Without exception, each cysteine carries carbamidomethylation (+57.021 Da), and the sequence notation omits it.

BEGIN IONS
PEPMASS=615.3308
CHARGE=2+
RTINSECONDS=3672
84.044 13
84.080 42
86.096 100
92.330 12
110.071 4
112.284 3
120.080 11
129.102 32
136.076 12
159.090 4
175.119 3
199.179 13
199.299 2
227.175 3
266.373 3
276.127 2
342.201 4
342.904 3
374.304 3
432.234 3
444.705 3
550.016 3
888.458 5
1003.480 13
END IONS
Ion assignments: [(175.119, "y1 +R"), (432.234, "y3 +AW"), (888.458, "y7"), (1003.480, "y8 +D"), (227.175, "b2 +IL"), (342.201, "b3 +D"), (199.179, "a2"), (86.096, "immonium L/I"), (159.090, "immonium W")]
Call: ILDLIDDAWR (90%)
Mods: none | Precursor mass error: +1.5 ppm | Share of listed intensity explained: 50% | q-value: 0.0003 | Neutral mass: 1228.647 Da | Residues whose order the peaks leave open: L4-D7, A8-W9

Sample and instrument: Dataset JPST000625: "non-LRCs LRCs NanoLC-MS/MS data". Origin (species): Mus musculus. FACS-sorted CD133+CD24– neural progenitor cells by H2B-GFP intensity; proteins digested and analysed by nanoLC-MS/MS on a Q Exactive, two injections per sample. Sample conditions: material: neural progenitor cells (CD133+CD24–), lateral ganglionic eminence; genotype: Tet-on H2B-GFP transgenic; treatment: doxycycline pulse at E9.5; time: embryonic day 17.5. Cleaved with trypsin. The measurements were made on Q Exactive.